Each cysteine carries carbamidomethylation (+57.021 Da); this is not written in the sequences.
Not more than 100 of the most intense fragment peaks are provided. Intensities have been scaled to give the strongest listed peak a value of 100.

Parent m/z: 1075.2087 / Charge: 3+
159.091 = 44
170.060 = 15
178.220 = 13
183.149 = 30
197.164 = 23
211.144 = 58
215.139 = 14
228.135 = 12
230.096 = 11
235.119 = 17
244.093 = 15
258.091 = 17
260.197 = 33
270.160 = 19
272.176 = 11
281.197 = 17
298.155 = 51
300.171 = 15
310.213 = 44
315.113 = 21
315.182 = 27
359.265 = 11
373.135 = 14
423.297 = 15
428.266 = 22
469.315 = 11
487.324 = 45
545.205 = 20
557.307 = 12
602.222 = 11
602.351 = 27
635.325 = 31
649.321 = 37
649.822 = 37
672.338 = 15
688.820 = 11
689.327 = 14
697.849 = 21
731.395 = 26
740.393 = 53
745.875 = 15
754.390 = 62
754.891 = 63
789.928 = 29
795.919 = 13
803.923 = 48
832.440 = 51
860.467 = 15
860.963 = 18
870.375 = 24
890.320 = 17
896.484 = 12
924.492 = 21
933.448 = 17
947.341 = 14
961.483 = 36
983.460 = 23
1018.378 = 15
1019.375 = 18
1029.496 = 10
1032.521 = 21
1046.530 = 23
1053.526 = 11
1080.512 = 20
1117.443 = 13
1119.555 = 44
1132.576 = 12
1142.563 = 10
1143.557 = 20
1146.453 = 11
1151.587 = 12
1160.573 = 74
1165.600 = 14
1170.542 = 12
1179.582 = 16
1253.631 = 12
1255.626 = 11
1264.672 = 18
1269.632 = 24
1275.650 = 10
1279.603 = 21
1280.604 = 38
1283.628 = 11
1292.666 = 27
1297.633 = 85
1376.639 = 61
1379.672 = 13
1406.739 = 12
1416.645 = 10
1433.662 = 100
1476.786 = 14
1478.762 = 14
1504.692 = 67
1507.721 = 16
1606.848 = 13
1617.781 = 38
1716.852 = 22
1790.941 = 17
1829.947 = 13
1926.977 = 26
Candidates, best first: {"KWLEDFNLNHPLVIAGPCSAETEDQVLK": 0.99}
Modifications: only the fixed ones
Formula: C144H223N37O45S
Calculated mass: 3222.6019 Da
Matched intensity: 73%
From protein: chorismate mutase (Fjoh_0514, A5FML3)
Position in protein: 9-36
Species: Flavobacterium johnsoniae
Measured neutral mass: 3222.604 Da
Stretches of unproven order: K1-W2, F6-N7, P17-C18, L27-K28
Assignments: 260.197 is y2, 359.265 is y3, 487.324 is y4, 602.351 is y5, 731.395 is y6, 832.440 is y7, 961.483 is y8, 1032.521 is y9, 1119.555 is y10, 1376.639 is y12, 688.820 is y12++, 1433.662 is y13, 1504.692 is y14, 1617.781 is y15, 1716.852 is y16, 1829.947 is y17, 1926.977 is y18, 315.182 is b2, 428.266 is b3, 557.307 is b4, 672.338 is b5, 933.448 is b7, 1046.530 is b8, 1160.573 is b9, 1297.633 is b10, 649.321 is b10++, 697.849 is b11++, 754.390 is b12++, 1606.848 is b13, 803.923 is b13++, 860.467 is b14++, 924.492 is b16++, 469.315 is y4-H2O, 1416.645 is y13-NH3, 298.155 is b2-NH3, 1029.496 is b8-NH3, 1142.563 is b9-H2O, 1143.557 is b9-NH3, 1280.604 is b10-NH3, 689.327 is b11-NH3++, 745.875 is b12-NH3++, 1132.576 is a9, 1269.632 is a10, 183.149 is int. PL-CO, 211.144 is int. PL, 228.135 is int. NL, 230.096 is int. PC-CO, 235.119 is int. HP, 244.093 is int. DQ, 258.091 is int. PC, 272.176 is int. WL-CO, 300.171 is int. WL, 310.213 is int. PLV, 315.113 is int. GPC, 373.135 is int. EDQ, 423.297 is int. PLVI, 545.205 is int. PCSAE, 159.091 is immonium W, 649.822 is b10++ isotope, 754.891 is b12++ isotope, 860.963 is b14++ isotope

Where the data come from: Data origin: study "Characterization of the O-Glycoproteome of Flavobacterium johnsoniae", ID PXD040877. Sample origin: Flavobacterium johnsoniae UW101. Sample conditions: strain: UW101; extract: SDS-PAGE gel bands, trypsin digest. Proteolysis was carried out with trypsin. Run on Orbitrap Fusion Lumos.